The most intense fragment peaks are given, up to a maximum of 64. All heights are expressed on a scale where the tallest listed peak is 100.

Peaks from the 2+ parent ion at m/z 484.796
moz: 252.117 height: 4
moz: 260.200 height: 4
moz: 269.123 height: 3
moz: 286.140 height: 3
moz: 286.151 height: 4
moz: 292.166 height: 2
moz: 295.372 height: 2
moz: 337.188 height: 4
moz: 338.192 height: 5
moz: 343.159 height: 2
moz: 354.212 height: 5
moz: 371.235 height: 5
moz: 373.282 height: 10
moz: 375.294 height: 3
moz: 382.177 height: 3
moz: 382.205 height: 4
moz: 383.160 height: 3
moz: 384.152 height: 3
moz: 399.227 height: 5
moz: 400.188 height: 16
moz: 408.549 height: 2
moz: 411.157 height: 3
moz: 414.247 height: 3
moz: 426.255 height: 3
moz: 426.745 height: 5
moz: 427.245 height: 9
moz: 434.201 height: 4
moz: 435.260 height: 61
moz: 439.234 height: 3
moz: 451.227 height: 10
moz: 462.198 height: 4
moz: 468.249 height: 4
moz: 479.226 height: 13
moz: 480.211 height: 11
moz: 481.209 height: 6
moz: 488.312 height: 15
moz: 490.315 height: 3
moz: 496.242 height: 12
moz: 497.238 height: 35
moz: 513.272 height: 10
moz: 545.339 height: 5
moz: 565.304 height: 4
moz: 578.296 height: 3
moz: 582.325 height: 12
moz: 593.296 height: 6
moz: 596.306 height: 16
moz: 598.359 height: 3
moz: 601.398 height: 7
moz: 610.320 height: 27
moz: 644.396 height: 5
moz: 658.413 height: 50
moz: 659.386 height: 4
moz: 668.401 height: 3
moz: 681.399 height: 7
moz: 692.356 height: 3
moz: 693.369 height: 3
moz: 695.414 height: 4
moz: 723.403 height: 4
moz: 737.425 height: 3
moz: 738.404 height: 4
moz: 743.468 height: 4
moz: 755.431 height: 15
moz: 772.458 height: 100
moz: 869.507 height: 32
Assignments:
- 260.200: y2
- 373.282: y3
- 488.312: y4
- 601.398: y5
- 658.413: y6
- 772.458: y7
- 869.507: y8
- 435.260: y8^2
- 596.306: b6
- 755.431: y7-17
- 426.255: y8-18^2
- 426.745: y8-17^2
- 578.296: b6-18
- 692.356: b7-17
- 269.123: PNG internal
- 286.140: GLD internal
- 399.227: GLDI internal
- 400.188: NGLD internal
- 497.238: PNGLD internal
- 610.320: PNGLDI internal
Sequences that fit: {"VPNGLDILK": "near certain, 99%"}
PTMs: none; Elemental formula: C44H77N11O13; Explained intensity: 66%; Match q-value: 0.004; Organism: Homo sapiens; Observed mass: 967.577 Da; Cleavage: one end was not made by the enzyme; Order not shown by the fragments: L8-K9

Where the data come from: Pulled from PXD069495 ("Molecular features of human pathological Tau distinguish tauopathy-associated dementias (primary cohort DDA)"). Origin (species): Homo sapiens. Conditions of this sample: material: cerebral cortex; clinical group: Alzheimer disease; extract: sarkosyl-insoluble fraction. The digestion used trypsin. The data come from timsTOF Pro.